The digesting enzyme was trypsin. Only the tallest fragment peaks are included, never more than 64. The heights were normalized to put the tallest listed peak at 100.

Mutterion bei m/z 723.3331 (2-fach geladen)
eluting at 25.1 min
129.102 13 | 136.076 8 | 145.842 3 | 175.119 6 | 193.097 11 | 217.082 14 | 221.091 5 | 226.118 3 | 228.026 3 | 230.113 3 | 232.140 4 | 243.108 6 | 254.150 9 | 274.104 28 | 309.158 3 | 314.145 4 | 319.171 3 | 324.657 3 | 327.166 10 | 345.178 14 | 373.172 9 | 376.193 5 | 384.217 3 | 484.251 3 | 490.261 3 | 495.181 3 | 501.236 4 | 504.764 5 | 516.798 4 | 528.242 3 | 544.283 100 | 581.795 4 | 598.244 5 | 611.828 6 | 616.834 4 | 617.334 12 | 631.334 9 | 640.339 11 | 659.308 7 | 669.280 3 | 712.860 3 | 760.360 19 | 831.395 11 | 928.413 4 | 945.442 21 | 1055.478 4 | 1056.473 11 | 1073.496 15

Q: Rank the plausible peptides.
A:
- TDGVQNATDPAGSGR: 0.99

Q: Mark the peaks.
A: y1 (175.119); y2 (232.140); y3 (319.171); y4 (376.193); y6 (544.283); y7 (659.308); y8 (760.360); y9 (831.395); y10 (945.442); y11 (1073.496); b2 (217.082); b3 (274.104); b4 (373.172); b5 (501.236); y10-NH3 (928.413); y11-H2O (1055.478); y11-NH3 (1056.473); y11-H2O++ (528.242); b6-NH3 (598.244); b7-NH3 (669.280); a4 (345.178); int PAG (226.118); int QN (243.108); int QNA (314.145)

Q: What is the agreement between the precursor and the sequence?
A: From the calculated m/z, 723.3344, an error of -1.8 ppm follows.

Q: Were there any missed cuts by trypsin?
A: There are none.

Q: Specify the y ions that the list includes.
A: y1, y2, y3, y4, y6, y7, y8, y9, y10 and y11.

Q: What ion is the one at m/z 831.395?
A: The peak at m/z 831.395 is assigned to y9, which represents the last 9 residues (ATDPAGSGR), charge 1+.